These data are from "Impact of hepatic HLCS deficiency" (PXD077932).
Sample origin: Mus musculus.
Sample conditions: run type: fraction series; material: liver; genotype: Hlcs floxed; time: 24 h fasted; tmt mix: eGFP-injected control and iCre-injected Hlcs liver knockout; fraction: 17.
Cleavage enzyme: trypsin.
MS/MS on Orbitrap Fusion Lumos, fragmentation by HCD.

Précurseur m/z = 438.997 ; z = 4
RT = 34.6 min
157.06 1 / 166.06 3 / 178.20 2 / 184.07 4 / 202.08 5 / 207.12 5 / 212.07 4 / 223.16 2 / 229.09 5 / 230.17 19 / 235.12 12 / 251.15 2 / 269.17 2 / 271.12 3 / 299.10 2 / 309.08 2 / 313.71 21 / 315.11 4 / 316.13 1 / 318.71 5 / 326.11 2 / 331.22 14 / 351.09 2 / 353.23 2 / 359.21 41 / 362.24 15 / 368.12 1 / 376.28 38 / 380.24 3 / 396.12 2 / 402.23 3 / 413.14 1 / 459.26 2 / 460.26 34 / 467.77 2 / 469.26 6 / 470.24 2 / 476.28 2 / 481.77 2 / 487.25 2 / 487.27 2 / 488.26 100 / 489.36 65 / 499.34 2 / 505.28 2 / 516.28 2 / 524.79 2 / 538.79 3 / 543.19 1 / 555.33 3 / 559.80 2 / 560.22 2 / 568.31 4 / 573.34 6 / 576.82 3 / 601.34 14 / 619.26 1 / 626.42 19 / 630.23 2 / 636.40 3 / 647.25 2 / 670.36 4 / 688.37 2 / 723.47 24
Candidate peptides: {"[TMT6plex]-EEISNNNPHLK[TMT6plex]": "99%"}
Elemental formula: C70[13C]8H127N19[15N]2O24
Calculated monoisotopic mass: 1751.9572 Da
Bonds covered: 9 of 10
Fragment matches:
157.06 1 "none" / 166.06 3 "none" / 178.20 2 "none" / 184.07 4 "int(SN-18)" / 202.08 5 "int(SN)" / 207.12 5 "int(PH-28)" / 212.07 4 "none" / 223.16 2 "int(HL-28)" / 229.09 5 "int(NN)" / 230.17 19 "intact tag" / 235.12 12 "int(PH)" / 251.15 2 "int(HL)" / 269.17 2 "none" / 271.12 3 "none" / 299.10 2 "none" / 309.08 2 "none" / 313.71 21 "y3^2+" / 315.11 4 "none" / 316.13 1 "int(SNN)" / 318.71 5 "none" / 326.11 2 "none" / 331.22 14 "a1" / 351.09 2 "none" / 353.23 2 "none" / 359.21 41 "b1" / 362.24 15 "y4^2+" / 368.12 1 "none" / 376.28 38 "y1" / 380.24 3 "none" / 396.12 2 "none" / 402.23 3 "none" / 413.14 1 "none" / 459.26 2 "none" / 460.26 34 "a2" / 467.77 2 "y6-17^2+" / 469.26 6 "none" / 470.24 2 "b2-18" / 476.28 2 "y6^2+" / 481.77 2 "none" / 487.25 2 "none" / 487.27 2 "none" / 488.26 100 "b2" / 489.36 65 "y2" / 499.34 2 "none" / 505.28 2 "none" / 516.28 2 "none" / 524.79 2 "y7-17^2+" / 538.79 3 "none" / 543.19 1 "none" / 555.33 3 "none" / 559.80 2 "none" / 560.22 2 "none" / 568.31 4 "y8-17^2+" / 573.34 6 "a3" / 576.82 3 "y8^2+" / 601.34 14 "b3" / 619.26 1 "none" / 626.42 19 "y3" / 630.23 2 "none" / 636.40 3 "none" / 647.25 2 "none" / 670.36 4 "b4-18" / 688.37 2 "b4" / 723.47 24 "y4"